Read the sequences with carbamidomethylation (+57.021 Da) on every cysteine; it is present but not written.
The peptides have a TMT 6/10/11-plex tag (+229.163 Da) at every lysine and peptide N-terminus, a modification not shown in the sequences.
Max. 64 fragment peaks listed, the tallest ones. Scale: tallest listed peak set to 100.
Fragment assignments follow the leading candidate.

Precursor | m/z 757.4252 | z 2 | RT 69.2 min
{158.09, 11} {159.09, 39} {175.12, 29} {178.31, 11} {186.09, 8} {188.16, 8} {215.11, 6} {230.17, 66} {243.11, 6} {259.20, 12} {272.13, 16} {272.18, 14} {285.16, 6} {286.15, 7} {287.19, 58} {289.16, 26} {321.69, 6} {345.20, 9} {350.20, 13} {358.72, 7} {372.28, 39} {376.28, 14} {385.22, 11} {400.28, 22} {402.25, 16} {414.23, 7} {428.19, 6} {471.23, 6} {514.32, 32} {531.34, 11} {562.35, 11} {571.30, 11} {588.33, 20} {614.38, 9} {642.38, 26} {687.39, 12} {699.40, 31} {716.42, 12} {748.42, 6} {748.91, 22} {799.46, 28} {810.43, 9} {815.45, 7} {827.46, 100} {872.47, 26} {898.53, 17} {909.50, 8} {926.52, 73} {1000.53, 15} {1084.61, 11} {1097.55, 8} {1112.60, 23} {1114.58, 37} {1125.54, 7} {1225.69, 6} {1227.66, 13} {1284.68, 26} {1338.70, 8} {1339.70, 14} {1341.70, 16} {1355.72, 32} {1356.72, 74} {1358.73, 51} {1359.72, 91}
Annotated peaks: 175.12 [y1 +R]; 289.16 [y3 +GG]; 402.25 [y4 +I]; 588.33 [y5 +W]; 687.39 [y6 +V]; 815.45 [y7 +Q]; 872.47 [y8 +G]; 1000.53 [y9 +Q]; 1114.58 [y10 +N]; 1227.66 [y11 +I]; 287.19 [b1 +G]; 400.28 [b2 +I]; 514.32 [b3 +N]; 642.38 [b4 +Q]; 699.40 [b5 +G]; 827.46 [b6 +Q]; 926.52 [b7 +V]; 1112.60 [b8 +W]; 1225.69 [b9 +I]; 158.09 [y1-NH3]; 215.11 [y2-NH3]; 272.13 [y3-NH3]; 385.22 [y4-NH3]; 571.30 [y5-NH3]; 1097.55 [y10-NH3]; 810.43 [b6-NH3]; 909.50 [b7-NH3]; 259.20 [a1]; 372.28 [a2]; 614.38 [a4]; 799.46 [a6]; 898.53 [a7]; 1084.61 [a8]; 748.42 [parent-H2O++]; 748.91 [parent-NH3++]; 186.09 [internal-QG]; 243.11 [internal-NQ]; 285.16 [internal-GQV]; 286.15 [internal-VW]; 428.19 [internal-NQGQ]; 471.23 [internal-GQVW]; 159.09 [imm(W)]; 230.17 [tag ion]
Best hit: GINQGQVWIGGR (prob. 99%)
Monoisotopic mass: 1512.8364 Da
Precursor mass error: -0.4 ppm
Explained intensity: 68%
Bonds covered: 10 of 11
Organism: Mus musculus
Neutral mass: 1512.836 Da

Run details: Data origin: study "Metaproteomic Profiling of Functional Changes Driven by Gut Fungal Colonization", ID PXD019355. Sample organism: Mus musculus. Experimental condition: material: jejunal tissue. Proteins were digested with trypsin. These are HCD spectra acquired on Orbitrap Fusion Lumos.